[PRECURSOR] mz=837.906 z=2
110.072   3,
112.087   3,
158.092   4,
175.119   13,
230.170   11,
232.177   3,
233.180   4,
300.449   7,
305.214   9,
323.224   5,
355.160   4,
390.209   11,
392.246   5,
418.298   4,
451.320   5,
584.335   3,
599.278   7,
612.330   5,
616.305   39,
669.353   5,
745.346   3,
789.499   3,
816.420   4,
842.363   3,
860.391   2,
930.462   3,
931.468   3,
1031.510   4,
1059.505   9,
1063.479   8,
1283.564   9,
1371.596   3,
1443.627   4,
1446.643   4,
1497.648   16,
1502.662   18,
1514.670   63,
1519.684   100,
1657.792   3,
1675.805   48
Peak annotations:
616.31: y5
175.12: y1
390.21: y3
305.21: intact tag
1059.51: b7
1283.56: y11
1063.48: y9
599.28: y5-NH3
612.33: b3
669.35: b4
392.25: b1
816.42: b5
158.09: y1-NH3
1031.51: a7
355.16: PEQ internal
584.34: a3
112.09: Imm-R-NH3
931.47: b6 iso1
842.36: y7-NH3
930.46: b6
745.35: y6
Top candidate: (tmtpro)-SGYGFNEPEQSR
Match probability: 99%
Modifications: a TMTpro tag on the N-terminus; Calculated mass: 1673.7970 Da; Backbone bonds with an ion: 8 of 11; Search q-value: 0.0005; Species: Homo sapiens

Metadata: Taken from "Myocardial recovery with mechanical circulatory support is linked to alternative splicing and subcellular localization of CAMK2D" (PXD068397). Sample origin: Homo sapiens. Protease for the digest: trypsin. Mass spectrometer used: Q Exactive HF-X. The software merged each recognised isotope cluster into one peak at charge 1.